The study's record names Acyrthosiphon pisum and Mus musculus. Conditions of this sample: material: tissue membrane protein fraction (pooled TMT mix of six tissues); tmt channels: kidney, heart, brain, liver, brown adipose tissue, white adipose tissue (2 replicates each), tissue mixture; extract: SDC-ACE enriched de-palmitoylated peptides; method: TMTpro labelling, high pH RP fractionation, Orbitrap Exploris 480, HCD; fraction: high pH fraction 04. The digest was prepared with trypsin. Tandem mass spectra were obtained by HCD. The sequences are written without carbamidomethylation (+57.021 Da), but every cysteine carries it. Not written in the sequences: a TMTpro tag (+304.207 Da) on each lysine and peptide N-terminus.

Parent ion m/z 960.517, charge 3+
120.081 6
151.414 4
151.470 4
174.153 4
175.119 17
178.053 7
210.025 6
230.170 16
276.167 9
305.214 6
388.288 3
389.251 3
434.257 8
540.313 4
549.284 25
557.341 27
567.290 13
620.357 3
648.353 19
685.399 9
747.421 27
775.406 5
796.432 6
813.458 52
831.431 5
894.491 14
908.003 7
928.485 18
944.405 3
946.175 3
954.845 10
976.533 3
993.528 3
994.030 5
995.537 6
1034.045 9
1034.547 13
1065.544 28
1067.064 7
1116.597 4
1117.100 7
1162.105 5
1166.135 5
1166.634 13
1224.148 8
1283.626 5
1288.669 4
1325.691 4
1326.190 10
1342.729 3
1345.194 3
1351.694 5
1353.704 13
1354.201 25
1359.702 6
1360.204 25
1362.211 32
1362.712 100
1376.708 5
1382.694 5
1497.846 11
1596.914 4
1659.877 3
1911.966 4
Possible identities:
#1 EDVVFTCQVKHDQQPAITR | 99%
Chemical formula: C113[13C]14H205N31[15N]4O38S
Theoretical neutral mass: 2878.5257 Da
Fragment annotation:
  175.119 y1
  276.167 y2
  389.251 y3
  557.341 y5
  685.399 y6
  813.458 y7
  928.485 y8
  1065.544 y9
  1497.846 y10
  1596.914 y11
  993.528 y14²⁺
  1067.064 y15²⁺
  1116.597 y16²⁺
  1166.135 y17²⁺
  434.257 b1
  549.284 b2
  648.353 b3
  747.421 b4
  894.491 b5
  995.537 b6
  1283.626 b8
  1382.694 b9
  908.003 b10²⁺
  976.533 b11²⁺
  1034.045 b12²⁺
  1162.105 b14²⁺
  540.313 y5-NH3
  796.432 y7-NH3
  620.357 a3
  954.845 prec-NH3³⁺
  120.081 Imm-F
  305.214 cleaved tag
  994.030 y14²⁺ iso1
  1034.547 b12²⁺ iso1
  1117.100 y16²⁺ iso1
  1166.634 y17²⁺ iso1